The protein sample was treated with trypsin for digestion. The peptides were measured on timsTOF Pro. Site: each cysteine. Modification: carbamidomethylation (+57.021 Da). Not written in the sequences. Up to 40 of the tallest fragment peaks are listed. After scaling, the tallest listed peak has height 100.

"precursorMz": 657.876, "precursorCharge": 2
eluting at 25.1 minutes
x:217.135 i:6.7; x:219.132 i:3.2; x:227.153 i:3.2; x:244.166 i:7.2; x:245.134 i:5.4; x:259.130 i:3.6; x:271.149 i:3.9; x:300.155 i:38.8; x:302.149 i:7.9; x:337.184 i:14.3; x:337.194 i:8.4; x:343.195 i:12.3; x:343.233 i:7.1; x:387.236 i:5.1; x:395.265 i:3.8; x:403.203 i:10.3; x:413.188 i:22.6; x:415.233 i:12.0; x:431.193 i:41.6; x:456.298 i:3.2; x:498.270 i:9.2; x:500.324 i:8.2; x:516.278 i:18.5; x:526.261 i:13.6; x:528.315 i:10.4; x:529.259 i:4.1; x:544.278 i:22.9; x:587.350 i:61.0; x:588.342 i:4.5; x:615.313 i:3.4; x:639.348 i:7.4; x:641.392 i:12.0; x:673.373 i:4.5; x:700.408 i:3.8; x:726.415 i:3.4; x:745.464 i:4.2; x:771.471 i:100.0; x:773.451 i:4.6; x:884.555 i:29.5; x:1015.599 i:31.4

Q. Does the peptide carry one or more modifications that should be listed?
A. No, none.

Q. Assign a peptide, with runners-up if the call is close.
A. EGIMIIAPFVPK
Assignment confidence: confident, 99%

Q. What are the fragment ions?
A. 244.166 y2, 343.233 y3, 587.350 y5, 771.471 y7, 884.555 y8, 1015.599 y9, 300.155 b3, 431.193 b4, 544.278 b5, 413.188 b4-H2O, 526.261 b5-H2O, 639.348 b6-H2O, 395.265 int IIAP, 415.233 int GIMI

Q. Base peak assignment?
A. You are looking at y7 at m/z 771.471, which corresponds to the last 7 residues (IAPFVPK), charge 1+.